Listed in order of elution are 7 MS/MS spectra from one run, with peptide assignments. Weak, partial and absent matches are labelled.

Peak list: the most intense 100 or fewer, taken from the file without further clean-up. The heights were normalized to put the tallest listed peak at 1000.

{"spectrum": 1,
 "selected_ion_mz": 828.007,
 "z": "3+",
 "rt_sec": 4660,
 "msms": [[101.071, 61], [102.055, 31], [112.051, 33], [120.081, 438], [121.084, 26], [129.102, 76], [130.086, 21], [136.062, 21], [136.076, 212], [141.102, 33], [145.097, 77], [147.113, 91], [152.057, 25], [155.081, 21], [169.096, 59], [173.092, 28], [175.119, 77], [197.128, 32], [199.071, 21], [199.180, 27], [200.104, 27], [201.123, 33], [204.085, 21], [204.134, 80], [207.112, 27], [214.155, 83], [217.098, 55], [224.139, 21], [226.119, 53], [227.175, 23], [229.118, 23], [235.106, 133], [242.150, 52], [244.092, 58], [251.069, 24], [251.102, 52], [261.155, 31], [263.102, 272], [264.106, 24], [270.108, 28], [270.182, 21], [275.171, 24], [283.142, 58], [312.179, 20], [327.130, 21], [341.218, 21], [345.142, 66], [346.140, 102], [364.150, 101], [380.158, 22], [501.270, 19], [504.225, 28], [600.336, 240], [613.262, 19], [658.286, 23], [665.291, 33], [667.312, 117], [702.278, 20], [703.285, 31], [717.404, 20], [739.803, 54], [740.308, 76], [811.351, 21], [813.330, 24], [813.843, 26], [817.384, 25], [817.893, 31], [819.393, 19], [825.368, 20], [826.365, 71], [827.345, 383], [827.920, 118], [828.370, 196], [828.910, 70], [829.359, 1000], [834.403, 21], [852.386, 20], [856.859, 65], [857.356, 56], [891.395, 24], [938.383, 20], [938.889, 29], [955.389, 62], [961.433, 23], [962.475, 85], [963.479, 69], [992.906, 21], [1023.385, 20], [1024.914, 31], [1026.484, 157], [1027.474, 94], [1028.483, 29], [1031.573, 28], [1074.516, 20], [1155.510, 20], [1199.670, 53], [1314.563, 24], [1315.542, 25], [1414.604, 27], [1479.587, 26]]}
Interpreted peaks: y1 147.113, y2 204.134, y3 275.171, y10 1026.484, y11 1155.510, y12 1315.542, y12^2 658.286, y13^2 739.803, y14^2 813.330, y15^2 856.859, b2 263.102, b3 364.150, b15^2 938.383, y1-H2O 129.102, y1-NH3 130.086, y10-CH4SO 962.475, b3-H2O 346.140, a2 235.106, AGD internal 244.092, DTAG internal 345.142, immonium Q 101.071, immonium E 102.055, immonium F 120.081, immonium Y 136.076, immonium F iso1 121.084, b2 iso1 264.106, y13^2 iso1 740.308, y15^2 iso1 857.356, b15^2 iso1 938.889, y10-CH4SO iso1 963.479
Candidate sequences:
1) FDTAGDYSFYC[Carbamidomethyl]EPH[Carbamidomethyl]QGAGM[Oxidation]AGK (65%)
2) other (35%)

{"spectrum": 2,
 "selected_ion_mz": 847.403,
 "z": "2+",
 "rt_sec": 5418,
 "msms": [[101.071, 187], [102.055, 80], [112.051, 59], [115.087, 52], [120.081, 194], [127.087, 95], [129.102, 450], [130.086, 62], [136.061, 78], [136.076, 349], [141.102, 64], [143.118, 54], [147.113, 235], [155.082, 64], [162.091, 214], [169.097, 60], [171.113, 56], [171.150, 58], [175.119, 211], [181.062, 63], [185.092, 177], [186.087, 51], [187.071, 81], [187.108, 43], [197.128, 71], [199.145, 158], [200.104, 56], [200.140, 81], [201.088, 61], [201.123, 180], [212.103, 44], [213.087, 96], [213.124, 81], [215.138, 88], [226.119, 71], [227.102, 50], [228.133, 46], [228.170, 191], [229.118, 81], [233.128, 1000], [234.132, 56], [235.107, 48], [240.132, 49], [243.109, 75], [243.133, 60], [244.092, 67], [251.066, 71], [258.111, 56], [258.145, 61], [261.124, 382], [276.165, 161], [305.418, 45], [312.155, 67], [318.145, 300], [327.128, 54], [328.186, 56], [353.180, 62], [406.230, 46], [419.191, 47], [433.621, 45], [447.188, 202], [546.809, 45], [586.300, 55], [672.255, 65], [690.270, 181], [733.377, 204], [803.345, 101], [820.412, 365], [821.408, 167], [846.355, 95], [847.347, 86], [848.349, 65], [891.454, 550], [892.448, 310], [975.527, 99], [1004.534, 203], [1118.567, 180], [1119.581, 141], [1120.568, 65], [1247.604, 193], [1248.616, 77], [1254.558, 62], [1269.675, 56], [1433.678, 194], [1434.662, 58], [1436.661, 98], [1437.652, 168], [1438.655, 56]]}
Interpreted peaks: y1 175.119, y2 276.165, y7 733.377, y8 820.412, y9 891.454, y10 1004.534, y11 1118.567, y12 1247.604, y14 1433.678, b2 261.124, b3 318.145, b4 447.188, b6 690.270, b7 803.345, b2-H2O 243.109, b6-H2O 672.255, a2 233.128, a4 419.191, GE internal 187.071, NL-CO internal 200.140, AE internal 201.088, SL internal 201.123, NL internal 228.133, GSL-H2O internal 240.132, EN internal 244.092, GSL internal 258.145, immonium E 102.055, immonium Y 136.076, a2 iso1 234.132, y12 iso1 1248.616
Candidate sequences:
1) [Delta:H(2)C(2)]-AYGEENLASGSLAETR (80%)
2) other (20%)

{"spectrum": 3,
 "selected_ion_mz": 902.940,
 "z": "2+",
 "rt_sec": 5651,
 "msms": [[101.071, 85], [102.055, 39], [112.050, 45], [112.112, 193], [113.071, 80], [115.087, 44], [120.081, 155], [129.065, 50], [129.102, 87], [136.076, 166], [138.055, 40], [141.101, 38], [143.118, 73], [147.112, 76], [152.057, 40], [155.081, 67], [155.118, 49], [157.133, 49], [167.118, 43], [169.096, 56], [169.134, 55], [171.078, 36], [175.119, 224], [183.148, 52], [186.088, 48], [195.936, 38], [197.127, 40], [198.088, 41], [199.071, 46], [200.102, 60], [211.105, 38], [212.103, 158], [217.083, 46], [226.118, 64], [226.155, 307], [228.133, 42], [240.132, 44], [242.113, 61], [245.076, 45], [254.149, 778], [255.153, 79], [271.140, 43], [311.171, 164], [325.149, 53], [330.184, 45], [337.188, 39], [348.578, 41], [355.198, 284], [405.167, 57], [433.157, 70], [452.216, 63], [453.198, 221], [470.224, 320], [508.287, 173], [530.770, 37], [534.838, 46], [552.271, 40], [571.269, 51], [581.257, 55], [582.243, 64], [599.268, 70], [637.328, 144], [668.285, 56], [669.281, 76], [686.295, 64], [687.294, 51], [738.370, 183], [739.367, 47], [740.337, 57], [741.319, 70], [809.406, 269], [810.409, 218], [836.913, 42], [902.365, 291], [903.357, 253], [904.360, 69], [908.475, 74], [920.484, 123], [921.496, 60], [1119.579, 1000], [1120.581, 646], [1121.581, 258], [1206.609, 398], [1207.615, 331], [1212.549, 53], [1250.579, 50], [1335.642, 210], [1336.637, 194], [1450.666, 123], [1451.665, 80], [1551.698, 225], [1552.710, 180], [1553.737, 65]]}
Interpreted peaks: y1 175.119, y4 508.287, y5 637.328, y6 738.370, y7 809.406, y8 908.475, y10 1119.579, y11 1206.609, y12 1335.642, y13 1450.666, y14 1551.698, b2 254.149, b3 355.198, b4 470.224, b5 599.268, b6 686.295, b3-H2O 337.188, b4-H2O 452.216, b4-NH3 453.198, b5-H2O 581.257, b5-NH3 582.243, b6-H2O 668.285, b6-NH3 669.281, a1 112.112, a2 226.155, a5 571.269, TD-H2O internal 199.071, PN internal 212.103, TD internal 217.083, DE internal 245.076, PNV internal 311.171, TDES internal 433.157, immonium E 102.055, immonium Y 136.076, b2 iso1 255.153, b6 iso1 687.294, y6 iso1 739.367, y7 iso1 810.409, y10 iso1 1120.581, y10 iso2 1121.581, y11 iso1 1207.615, y12 iso1 1336.637, y13 iso1 1451.665, y14 iso1 1552.710
Candidate sequences:
1) [Delta:H(2)C(2)]-LNTDESPNVATEYGIR (80%)
2) other (20%)

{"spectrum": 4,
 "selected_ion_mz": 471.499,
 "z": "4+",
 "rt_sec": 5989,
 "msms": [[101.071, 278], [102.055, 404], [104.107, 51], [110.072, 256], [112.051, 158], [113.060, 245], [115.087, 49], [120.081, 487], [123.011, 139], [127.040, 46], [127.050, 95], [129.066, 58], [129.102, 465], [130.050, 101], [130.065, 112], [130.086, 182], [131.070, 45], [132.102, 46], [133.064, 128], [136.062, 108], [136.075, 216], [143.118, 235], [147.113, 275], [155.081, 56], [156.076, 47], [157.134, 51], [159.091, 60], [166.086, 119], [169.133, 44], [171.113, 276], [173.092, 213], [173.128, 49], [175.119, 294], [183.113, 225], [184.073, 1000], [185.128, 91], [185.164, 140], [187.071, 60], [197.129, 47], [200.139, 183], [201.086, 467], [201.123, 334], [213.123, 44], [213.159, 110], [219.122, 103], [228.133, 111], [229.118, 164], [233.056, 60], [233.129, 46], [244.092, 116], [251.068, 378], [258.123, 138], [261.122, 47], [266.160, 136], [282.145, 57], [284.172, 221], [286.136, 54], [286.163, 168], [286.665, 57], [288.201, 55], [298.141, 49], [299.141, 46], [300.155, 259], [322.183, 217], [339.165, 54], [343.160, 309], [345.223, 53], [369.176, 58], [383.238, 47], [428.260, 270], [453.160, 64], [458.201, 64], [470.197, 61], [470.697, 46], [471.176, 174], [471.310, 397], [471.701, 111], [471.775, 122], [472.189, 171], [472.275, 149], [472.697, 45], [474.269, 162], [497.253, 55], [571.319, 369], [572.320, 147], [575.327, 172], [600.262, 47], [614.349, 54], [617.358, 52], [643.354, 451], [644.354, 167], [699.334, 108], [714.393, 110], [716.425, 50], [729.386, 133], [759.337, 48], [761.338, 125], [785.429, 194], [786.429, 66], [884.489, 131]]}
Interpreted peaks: y1 147.113, y2 284.172, y3 383.238, y5 643.354, y5^2 322.183, y6 714.393, y7 785.429, y8 884.489, b3 343.160, b7 699.334, y1-H2O 129.102, y1-NH3 130.086, y2-H2O 266.160, immonium Q 101.071, immonium E 102.055, immonium H 110.072, immonium Y 136.075, y5 iso1 644.354, y7 iso1 786.429
Candidate sequences:
1) VDQVEGAVAEVAAPYVHK at M+1 (99%)
Cleavages seen: 9 of 17
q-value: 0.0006
Taxon: Chlorella vulgaris

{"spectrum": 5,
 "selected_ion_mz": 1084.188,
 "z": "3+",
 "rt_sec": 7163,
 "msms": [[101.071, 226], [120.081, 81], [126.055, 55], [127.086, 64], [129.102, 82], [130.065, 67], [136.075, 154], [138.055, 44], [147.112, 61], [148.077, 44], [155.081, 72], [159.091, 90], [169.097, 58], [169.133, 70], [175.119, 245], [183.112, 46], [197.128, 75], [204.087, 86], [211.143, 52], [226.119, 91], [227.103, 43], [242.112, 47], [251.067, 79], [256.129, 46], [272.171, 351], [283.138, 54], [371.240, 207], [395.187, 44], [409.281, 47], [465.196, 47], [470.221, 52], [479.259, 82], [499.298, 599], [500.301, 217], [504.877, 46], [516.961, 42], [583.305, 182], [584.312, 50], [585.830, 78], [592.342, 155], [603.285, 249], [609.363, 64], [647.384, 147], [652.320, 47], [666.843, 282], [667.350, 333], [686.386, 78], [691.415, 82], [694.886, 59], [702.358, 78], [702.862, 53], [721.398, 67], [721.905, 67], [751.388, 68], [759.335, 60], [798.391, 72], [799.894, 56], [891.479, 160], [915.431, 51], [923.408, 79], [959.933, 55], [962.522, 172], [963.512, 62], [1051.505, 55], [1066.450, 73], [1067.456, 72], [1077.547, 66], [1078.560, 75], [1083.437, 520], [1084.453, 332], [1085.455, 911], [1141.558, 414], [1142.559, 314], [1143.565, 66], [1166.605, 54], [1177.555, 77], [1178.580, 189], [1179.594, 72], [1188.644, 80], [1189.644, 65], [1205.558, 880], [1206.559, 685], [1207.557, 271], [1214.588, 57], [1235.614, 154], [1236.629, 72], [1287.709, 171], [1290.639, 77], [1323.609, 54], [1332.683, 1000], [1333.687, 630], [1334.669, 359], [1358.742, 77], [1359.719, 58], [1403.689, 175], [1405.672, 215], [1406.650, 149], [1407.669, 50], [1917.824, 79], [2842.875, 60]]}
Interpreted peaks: y1 175.119, y2 272.171, y3 371.240, y5 647.384, y8 962.522, y9 1077.547, y10 1178.580, y11 1235.614, y12 1332.683, y12^2 666.843, y13 1403.689, y13^2 702.358, b4 470.221, b5 583.305, b7 751.388, b9 1051.505, b10 1214.588, b18 1917.824, b3-H2O^2 169.097, b4-NH3^2 227.103, APG internal 226.119, PGT internal 256.129, immonium Q 101.071, immonium Y 136.075, immonium W 159.091, b5 iso1 584.312, y12^2 iso1 667.350, y13^2 iso1 702.862, y12 iso1 1333.687
Candidate sequences:
1) KPEDLPAWNYDGSSTGQAPGTDSEVYIVPR at M+1 (90%)
Cleavages seen: 15 of 29
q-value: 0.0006
Taxon: Chlorella vulgaris

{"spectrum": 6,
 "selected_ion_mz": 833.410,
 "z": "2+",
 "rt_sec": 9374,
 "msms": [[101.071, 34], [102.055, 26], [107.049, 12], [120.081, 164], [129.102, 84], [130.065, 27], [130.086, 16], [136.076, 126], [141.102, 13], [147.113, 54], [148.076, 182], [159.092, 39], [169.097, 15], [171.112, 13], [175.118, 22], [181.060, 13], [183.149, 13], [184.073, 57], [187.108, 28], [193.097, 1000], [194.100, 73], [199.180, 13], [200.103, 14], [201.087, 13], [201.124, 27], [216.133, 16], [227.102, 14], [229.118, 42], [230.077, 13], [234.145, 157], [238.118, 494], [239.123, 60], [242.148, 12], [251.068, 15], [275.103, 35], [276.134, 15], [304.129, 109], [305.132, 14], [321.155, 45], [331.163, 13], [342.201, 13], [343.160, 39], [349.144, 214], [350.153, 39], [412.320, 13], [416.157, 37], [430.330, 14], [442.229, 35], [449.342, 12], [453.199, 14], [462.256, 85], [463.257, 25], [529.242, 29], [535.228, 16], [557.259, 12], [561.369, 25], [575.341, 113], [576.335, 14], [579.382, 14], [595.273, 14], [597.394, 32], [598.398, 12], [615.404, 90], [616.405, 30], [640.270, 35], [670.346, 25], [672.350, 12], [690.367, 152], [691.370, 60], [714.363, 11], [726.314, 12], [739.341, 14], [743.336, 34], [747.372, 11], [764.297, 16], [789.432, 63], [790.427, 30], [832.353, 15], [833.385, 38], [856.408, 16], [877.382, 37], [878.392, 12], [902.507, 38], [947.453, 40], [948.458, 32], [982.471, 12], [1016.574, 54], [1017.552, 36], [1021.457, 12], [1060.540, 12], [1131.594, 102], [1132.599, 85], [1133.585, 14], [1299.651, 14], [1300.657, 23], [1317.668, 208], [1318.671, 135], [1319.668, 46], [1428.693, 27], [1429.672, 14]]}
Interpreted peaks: y1 147.113, y2 234.145, y4 462.256, y5 575.341, y6 690.367, y7 789.432, y8 902.507, y9 1016.574, y10 1131.594, b2 349.144, b3 535.228, b5 764.297, b6 877.382, b10 1317.668, y1-H2O 129.102, y1-NH3 130.086, y2-H2O 216.133, y3-H2O 331.163, y6-H2O 672.350, y11-NH3 1300.657, y12-NH3 1428.693, y12-H2O^2 714.363, b10-H2O 1299.651, a1 193.097, a2 321.155, DL-CO internal 201.124, DL internal 229.118, DN internal 230.077, DLL internal 342.201, DNL internal 343.160, WDN internal 416.157, DNLV internal 442.229, WDNL internal 529.242, immonium Q 101.071, immonium Y 136.076, immonium W 159.092, a1 iso1 194.100, y4 iso1 463.257, y6 iso1 691.370, b6 iso1 878.392, y10 iso1 1132.599, b10 iso1 1318.671, b10 iso2 1319.668
Candidate sequences:
1) [Carbamidomethyl]-YQWDNLVDLLDSK (75%)
2) other (25%)

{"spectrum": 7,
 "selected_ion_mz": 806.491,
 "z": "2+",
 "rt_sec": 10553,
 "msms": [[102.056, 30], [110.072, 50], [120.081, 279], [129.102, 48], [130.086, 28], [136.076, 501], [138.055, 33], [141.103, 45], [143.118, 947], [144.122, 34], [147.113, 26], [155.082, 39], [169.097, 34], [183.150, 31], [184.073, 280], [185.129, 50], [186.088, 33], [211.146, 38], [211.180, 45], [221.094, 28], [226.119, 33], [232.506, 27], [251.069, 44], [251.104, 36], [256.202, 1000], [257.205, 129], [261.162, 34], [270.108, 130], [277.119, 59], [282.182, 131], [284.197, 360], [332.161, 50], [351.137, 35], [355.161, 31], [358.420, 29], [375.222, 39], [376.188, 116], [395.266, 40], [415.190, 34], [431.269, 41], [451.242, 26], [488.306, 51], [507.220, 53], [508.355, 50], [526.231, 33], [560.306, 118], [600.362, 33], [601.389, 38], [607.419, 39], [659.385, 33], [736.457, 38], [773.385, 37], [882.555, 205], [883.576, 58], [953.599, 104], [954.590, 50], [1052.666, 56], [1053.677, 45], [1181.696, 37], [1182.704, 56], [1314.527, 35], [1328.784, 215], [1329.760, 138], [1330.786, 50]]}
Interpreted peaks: y1 147.113, y3 375.222, y4 488.306, y5 601.389, y8 882.555, y9 953.599, y10 1052.666, y11 1181.696, y12 1328.784, b2 284.197, b3 431.269, b4 560.306, b5 659.385, y1-H2O 129.102, y1-NH3 130.086, a1 143.118, a2 256.202, AP-CO internal 141.103, AP internal 169.097, LA internal 185.129, FE internal 277.119, APL internal 282.182, FEV internal 376.188, PLAL internal 395.266, PLALLV internal 607.419, immonium E 102.056, immonium F 120.081, a1 iso1 144.122, a2 iso1 257.205, y10 iso1 1053.677
Candidate sequences:
1) [Carbamidomethyl]-LLFEVAPLALLVEK (70%)
2) other (30%)

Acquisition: Taxonomy: Chlorella vulgaris. Conditions of this sample: material: whole cells; treatment: spark discharge; extract: pellet; time: directly processed. Proteins were digested with trypsin. Fragmentation was carried out by HCD, with Q Exactive as the instrument.